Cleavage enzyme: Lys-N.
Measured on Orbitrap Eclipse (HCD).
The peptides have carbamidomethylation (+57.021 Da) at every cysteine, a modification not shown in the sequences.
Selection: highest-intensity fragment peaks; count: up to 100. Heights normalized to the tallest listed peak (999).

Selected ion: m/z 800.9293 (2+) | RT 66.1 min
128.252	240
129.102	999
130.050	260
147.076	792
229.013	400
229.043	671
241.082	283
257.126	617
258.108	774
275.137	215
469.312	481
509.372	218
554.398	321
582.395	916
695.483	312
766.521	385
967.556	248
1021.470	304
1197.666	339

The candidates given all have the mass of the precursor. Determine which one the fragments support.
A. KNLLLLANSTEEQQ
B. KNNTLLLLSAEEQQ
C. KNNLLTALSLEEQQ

A: KNLLLLANSTEEQQ.

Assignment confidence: 0.99
Interpreted peaks: 130.050 is y1-NH3 | 147.076 is y1 | 257.126 is y2-H2O | 258.108 is y2-NH3 | 275.137 is y2 | 469.312 is b4 | 582.395 is b5 | 695.483 is b6 | 766.521 is b7 | 1197.666 is b11